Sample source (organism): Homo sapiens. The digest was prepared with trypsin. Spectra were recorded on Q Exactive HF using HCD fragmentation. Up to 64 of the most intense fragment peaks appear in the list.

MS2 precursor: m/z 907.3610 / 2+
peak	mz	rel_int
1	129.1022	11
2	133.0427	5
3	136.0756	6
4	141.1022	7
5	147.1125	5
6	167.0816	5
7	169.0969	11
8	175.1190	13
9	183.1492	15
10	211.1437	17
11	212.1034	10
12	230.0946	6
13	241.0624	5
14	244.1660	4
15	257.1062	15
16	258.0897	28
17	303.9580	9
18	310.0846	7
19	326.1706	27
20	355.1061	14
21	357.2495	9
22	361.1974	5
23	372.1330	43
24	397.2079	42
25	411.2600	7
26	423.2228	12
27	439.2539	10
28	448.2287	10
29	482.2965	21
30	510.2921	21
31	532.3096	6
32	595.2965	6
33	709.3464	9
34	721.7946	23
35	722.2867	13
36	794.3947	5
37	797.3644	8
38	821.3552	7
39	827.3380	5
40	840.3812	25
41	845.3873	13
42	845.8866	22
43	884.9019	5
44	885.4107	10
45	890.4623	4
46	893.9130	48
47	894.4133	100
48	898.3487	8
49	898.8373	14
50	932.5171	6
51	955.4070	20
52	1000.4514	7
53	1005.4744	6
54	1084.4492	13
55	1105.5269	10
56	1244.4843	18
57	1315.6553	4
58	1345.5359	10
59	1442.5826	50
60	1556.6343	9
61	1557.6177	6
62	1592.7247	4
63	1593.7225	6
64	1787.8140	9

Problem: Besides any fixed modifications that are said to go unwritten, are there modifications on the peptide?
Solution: Yes, the peptide has carbamidomethylation on C1, carbamidomethylation on C6 and deamidation on N8.

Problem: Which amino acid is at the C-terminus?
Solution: Arginine (R).

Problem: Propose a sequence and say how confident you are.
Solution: C[+57.0215]PNPTC[+57.0215]EN[+0.9840]MNFSWR (prob. 99%)

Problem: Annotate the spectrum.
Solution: a1 = 133.0427 | y1 = 175.1190 | a2 = 230.0946 | b2 = 258.0897 | b3-NH3 = 355.1061 | y2 = 361.1974 | b3 = 372.1330 | y3 = 448.2287 | y4 = 595.2965 | y5 = 709.3464 | y11(2+) = 721.7946 | y13(2+) = 827.3380 | y6 = 840.3812 | precursor-H2O(2+) = 898.3487 | precursor-NH3(2+) = 898.8373 | y7 = 955.4070 | y8 = 1084.4492 | y9 = 1244.4843 | y10 = 1345.5359 | y11 = 1442.5826 | y12 = 1556.6343

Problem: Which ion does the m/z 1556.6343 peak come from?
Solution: The peak at m/z 1556.6343 is the ion y12, which here means the last 12 residues (NPTCENMNFSWR), charge 1+.

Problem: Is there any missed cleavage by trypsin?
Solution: Count: 0.

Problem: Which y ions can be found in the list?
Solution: y1, y2, y3, y4, y5, y6, y7, y8, y9, y10, y11, y12 and y13.